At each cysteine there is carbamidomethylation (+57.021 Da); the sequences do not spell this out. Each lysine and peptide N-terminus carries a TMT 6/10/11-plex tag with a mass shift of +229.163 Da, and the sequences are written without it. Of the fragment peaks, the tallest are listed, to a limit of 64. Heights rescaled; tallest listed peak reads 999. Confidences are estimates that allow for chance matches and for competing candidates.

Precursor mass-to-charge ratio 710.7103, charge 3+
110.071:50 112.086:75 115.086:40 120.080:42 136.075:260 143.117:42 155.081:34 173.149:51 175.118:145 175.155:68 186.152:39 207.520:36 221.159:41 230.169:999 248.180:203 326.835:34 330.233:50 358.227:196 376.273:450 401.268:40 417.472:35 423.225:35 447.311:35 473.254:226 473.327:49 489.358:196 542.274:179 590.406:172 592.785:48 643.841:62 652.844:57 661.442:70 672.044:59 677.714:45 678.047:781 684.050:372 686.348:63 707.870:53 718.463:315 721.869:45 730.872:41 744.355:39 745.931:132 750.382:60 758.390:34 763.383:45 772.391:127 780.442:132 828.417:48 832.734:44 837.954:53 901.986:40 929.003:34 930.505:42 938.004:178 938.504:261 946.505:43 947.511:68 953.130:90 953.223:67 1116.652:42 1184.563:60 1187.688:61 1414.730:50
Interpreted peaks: 376.273: y1; 489.358: y2; 590.406: y3; 661.442: y4; 718.463: y5; 1116.652: y11; 1187.688: y12; 745.931: y14^2; 358.227: b1; 473.254: b2; 780.442: y15-H3PO4^2; 837.954: y16-H3PO4^2; 542.274: b3-H3PO4; 423.225: b5-H3PO4^2; 686.348: b13-H3PO4^2; 721.869: b14-H3PO4^2; 772.391: b15-H3PO4^2; 330.233: a1; 678.047: precursor-H3PO4^3; 112.086: imm R-NH3; 120.080: imm F; 230.169: cleaved tag
ID: QDS(ph)FRAGGGGGLGATLK
Certainty: firm, 99%
Precursor mass error: +2.6 ppm
Share of listed intensity explained: 59%
Protein match: Dynein regulatory complex subunit 7 (CHLRE_14g612700v5, A0A2K3CXC4)
Protein positions: 1037-1053
Protein's organism: Chlamydomonas reinhardtii
Observed mass: 2129.109 Da

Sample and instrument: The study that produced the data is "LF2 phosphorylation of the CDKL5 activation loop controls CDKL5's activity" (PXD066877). The specimen is from Chlamydomonas reinhardtii. Cleaved with trypsin. Tandem mass spectra were obtained by HCD.